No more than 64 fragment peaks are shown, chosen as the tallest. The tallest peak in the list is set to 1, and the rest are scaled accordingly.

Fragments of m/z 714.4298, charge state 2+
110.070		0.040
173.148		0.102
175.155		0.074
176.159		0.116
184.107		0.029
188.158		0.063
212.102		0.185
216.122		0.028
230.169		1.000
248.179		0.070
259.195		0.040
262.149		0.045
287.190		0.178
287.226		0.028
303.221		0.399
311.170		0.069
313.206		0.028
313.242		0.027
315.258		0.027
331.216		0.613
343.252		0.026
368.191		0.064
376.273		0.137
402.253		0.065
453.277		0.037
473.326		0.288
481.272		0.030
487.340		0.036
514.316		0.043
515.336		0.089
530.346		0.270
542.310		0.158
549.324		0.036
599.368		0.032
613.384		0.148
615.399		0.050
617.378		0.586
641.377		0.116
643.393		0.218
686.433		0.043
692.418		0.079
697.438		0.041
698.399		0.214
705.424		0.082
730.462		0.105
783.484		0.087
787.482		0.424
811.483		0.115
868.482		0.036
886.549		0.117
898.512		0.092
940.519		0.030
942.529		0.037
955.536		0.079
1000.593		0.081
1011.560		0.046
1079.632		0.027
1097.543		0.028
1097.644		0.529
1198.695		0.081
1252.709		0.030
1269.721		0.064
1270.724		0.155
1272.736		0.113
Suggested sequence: [TMT6plex]-TPNVGISGPK[TMT6plex], confident
Intensity explained: 74%
Cleavages seen: 9 of 9
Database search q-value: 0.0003
Neutral mass: 1426.845 Da
Peaks accounted for:
184.107 → PN-CO internal
212.102 → PN internal
230.169 → intact tag
303.221 → a1+
311.170 → PNV internal
331.216 → b1+
368.191 → PNVG internal
376.273 → y1+
473.326 → y2+
481.272 → PNVGI internal
514.316 → a3+
530.346 → y3+
542.310 → b3+
549.324 → y9++
599.368 → y4-H2O+
613.384 → a4+
617.378 → y4+
641.377 → b4+
698.399 → b5+
705.424 → precursor-H2O++
730.462 → y5+
783.484 → a6+
787.482 → y6+
811.483 → b6+
886.549 → y7+
898.512 → b7+
955.536 → b8+
1000.593 → y8+
1079.632 → y9-H2O+
1097.644 → y9+

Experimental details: Protease: trypsin. Fragmentation: HCD.